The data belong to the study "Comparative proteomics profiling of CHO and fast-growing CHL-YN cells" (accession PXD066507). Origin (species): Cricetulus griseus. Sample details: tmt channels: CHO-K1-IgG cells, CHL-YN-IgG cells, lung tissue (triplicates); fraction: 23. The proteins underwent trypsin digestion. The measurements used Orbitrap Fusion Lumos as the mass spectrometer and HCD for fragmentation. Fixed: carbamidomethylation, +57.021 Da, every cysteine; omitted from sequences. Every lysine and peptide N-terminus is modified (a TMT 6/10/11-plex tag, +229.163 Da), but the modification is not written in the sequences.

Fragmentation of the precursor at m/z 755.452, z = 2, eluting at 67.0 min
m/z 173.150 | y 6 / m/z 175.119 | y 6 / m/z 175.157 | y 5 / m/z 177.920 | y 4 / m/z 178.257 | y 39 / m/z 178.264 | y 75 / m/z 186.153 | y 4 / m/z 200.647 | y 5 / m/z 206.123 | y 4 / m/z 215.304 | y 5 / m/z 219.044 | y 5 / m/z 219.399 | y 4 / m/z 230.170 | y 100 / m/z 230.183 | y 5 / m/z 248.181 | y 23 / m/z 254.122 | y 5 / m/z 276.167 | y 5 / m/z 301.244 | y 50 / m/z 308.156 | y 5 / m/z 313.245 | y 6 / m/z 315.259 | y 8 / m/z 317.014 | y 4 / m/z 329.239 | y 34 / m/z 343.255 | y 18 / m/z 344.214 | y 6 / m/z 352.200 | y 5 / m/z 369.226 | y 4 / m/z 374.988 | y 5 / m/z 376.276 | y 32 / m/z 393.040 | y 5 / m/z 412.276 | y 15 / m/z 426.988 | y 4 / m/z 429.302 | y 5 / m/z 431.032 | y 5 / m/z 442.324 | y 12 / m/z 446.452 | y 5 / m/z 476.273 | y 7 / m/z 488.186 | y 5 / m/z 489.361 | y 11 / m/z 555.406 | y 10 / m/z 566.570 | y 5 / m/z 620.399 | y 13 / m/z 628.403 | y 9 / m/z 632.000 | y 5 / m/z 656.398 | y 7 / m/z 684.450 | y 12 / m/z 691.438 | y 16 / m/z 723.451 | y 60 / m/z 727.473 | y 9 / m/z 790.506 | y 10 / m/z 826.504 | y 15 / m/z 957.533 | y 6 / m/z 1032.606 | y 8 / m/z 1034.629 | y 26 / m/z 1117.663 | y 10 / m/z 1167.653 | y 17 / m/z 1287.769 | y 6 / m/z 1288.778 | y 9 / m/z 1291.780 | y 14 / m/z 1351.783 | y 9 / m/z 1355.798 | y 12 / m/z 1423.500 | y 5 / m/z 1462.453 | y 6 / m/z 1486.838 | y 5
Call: VM(+15.99)PFVAMIK [0.99]
Modified residues: oxidation on M2
Monoisotopic mass: 1508.8865 Da
Cleavages seen: 7 of 8
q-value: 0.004
Stretches of unproven order: P3-F4
Annotation: 376.276 = y1, 489.361 = y2, 620.399 = y3, 691.438 = y4, 790.506 = y5, 1034.629 = y7, 329.239 = b1, 476.273 = b2, 1117.663 = y8-CH4SO, 412.276 = b2-CH4SO, 656.398 = b4-CH4SO, 826.504 = b6-CH4SO, 301.244 = a1, 723.451 = parent-CH4SO++, 230.170 = whole tag